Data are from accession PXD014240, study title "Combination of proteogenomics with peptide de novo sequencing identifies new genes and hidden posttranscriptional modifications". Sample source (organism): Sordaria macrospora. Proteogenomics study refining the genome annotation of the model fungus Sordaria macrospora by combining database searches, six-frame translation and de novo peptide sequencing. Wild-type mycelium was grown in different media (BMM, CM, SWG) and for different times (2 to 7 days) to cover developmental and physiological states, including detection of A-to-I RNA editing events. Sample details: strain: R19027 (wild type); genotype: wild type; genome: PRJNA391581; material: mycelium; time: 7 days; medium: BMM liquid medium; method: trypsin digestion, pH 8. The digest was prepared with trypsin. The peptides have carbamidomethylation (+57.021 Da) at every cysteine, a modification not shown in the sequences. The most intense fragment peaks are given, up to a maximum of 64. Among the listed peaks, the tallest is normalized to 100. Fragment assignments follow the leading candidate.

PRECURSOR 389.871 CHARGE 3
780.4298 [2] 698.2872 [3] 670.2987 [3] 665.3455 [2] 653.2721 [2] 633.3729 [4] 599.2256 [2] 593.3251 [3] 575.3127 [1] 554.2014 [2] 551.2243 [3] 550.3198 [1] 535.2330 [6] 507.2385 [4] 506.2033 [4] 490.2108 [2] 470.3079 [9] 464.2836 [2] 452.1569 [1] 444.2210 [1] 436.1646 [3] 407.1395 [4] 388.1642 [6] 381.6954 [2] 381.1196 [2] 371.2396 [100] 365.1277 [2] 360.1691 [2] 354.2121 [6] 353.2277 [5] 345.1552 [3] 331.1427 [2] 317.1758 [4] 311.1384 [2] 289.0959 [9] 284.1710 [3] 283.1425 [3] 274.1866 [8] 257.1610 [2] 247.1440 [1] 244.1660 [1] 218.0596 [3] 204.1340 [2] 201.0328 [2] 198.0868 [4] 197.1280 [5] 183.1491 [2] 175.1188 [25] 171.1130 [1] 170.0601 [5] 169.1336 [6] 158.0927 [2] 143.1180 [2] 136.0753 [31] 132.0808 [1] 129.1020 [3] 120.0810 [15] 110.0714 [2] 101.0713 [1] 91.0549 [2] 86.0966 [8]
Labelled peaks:
175.1188	y1
274.1866	y2
371.2396	y3
470.3079	y4
633.3729	y5
218.0596	b2
289.0959	b3
388.1642	b4
535.2330	b5
158.0927	y1-NH3
257.1610	y2-NH3
353.2277	y3-H2O
354.2121	y3-NH3
360.1691	a4
507.2385	a5
143.1180	AV-CO internal
169.1336	VP-CO internal
171.1130	AV internal
197.1280	VP internal
247.1440	VF internal
283.1425	FY-CO internal
311.1384	FY internal
331.1427	CAV internal
120.0810	immonium F
136.0753	immonium Y
Assignment: GCAVFYVPVR
ID confidence: 99%
PTMs: only the fixed ones
Molecular formula: C54H82N14O13S
Explained intensity: 75%
Cleavages seen: 8 of 9
Source protein: Aminotransferase class V domain-containing protein (SMACR_07302, A0A8S8ZNT8)
Organism: Sordaria macrospora
Order not shown by the fragments: G1-C2